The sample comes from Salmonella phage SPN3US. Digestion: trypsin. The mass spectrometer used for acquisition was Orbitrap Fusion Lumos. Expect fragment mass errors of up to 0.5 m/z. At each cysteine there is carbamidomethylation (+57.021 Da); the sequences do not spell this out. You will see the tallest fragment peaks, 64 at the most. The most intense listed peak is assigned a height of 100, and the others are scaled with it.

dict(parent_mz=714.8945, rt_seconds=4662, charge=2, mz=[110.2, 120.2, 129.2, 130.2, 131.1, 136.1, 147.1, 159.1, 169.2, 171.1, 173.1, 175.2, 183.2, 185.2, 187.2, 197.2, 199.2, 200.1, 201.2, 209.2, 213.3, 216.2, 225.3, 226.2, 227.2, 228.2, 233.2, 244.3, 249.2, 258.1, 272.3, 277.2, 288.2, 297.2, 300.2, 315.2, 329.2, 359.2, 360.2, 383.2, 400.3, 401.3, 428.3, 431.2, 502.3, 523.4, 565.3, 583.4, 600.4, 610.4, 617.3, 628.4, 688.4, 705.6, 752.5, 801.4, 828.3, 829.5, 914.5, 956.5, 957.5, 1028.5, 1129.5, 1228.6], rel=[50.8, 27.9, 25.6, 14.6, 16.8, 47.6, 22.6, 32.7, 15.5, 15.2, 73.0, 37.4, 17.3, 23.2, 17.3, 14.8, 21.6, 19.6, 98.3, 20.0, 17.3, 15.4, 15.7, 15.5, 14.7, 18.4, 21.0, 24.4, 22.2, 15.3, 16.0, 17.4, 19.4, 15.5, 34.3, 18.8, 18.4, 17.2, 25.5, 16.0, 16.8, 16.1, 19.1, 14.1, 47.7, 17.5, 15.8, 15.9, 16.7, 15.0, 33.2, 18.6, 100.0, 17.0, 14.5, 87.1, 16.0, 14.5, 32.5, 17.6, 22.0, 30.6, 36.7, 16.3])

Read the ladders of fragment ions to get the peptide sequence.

The 2+ precursor ion, m/z 714.8945, has neutral mass 1427.774 Da.

y ladder as read from the C-terminus, with water plus a proton (19.018) as the base:
y1 175.2: +156.2 = R
y3 360.2: +185.0 = a gap consistent with A + N, or G + K/Q
y4 431.2: +71.0 = A
y5 502.3: +71.1 = A
y6 617.3: +115.0 = D
y7 688.4: +71.1 = A
y8 801.4: +113.0 = L/I
y9 914.5: +113.1 = L/I
y10 1028.5: +114.0 = N
y11 1129.5: +101.0 = T
y12 1228.6: +99.1 = V
Subtracting the last y ion from MH+: 200.2 = a gap consistent with A + E, or L/I + S, or T + V

b series, read from the N-terminus, starting from a proton (1.007):
b2 201.2: +200.2 = a gap consistent with A + E, or L/I + S, or T + V
b3 300.2: +99.0 = V
b4 401.3: +101.1 = T
b6 628.4: +227.1 = a gap consistent with A + R, or K/Q + V, or L/I + N

Reading, N- to C-terminus: [200.2]VTNLLADAA[185.0]R (unresolved stretches are given as masses). Leu and Ile weigh the same, so both are written L.

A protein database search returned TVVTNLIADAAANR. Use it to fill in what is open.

- TV: calculated 200.116, observed 200.2
- AN: calculated 185.080, observed 185.0
Total: 1427.773 Da calculated, 1427.774 Da from the precursor.

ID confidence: 0.99
What each peak is: a2 (173.1), y1 (175.2), b2-H2O (183.2), b2 (201.2), a3 (272.3), b3 (300.2), y3 (360.2), b4-H2O (383.2), b4 (401.3), y4 (431.2), y5 (502.3), y11(2+) (565.3), a6 (600.4), b6-H2O (610.4), y6 (617.3), b6 (628.4), y7 (688.4), y8 (801.4), y9 (914.5), y10 (1028.5), y11 (1129.5), y12 (1228.6)